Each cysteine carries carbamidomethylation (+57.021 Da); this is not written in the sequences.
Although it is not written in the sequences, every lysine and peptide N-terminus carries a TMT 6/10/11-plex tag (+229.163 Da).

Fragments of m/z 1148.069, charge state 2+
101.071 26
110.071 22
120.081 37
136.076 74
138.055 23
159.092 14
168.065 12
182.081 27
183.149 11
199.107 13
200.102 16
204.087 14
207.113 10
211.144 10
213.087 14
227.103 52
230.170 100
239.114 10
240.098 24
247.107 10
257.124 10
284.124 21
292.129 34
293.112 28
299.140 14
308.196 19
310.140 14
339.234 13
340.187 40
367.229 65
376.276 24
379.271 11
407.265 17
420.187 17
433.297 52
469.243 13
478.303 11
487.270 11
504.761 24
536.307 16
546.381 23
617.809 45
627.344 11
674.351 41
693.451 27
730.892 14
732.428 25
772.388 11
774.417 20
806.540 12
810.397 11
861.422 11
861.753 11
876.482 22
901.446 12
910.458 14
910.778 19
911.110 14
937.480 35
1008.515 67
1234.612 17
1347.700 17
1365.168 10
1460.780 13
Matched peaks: 182.08 (y1 +Y) | 310.14 (y2 +Q) | 367.23 (b1 +H) | 627.34 (b3 +PY) | 774.42 (b4 +F) | 937.48 (b5 +Y) | 1008.52 (b6 +A) | 1234.61 (b8 +PE) | 617.81 (b8(2+)) | 1347.70 (b9 +L) | 674.35 (b9(2+)) | 1460.78 (b10 +L) | 730.89 (b10(2+)) | 292.13 (y2-H2O) | 293.11 (y2-NH3) | 420.19 (y3-H2O) | 339.23 (a1) | 340.19 (int PEL) | 101.07 (imm Q) | 110.07 (imm H) | 120.08 (imm F) | 136.08 (imm Y) | 230.17 (whole tag)
Peptide call: HPYFYAPELLYYAQQY
Estimated confidence: confident
Modifications: only the fixed ones
Formula: C111[13C]4H152N21[15N]O28
Theoretical neutral mass: 2294.1251 Da
Explained intensity: 53%
Bonds covered: 10 of 15
Taxon: Canis lupus
Precursor neutral mass: 2294.123 Da
Stretches of unproven order: P2-Y3, P7-E8, Y11-Q14

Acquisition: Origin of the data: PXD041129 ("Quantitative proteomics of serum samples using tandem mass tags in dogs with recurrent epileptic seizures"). Organism of origin: Canis lupus. The sample: material: serum. Enzyme used for proteolysis: trypsin. Instrument | Q Exactive.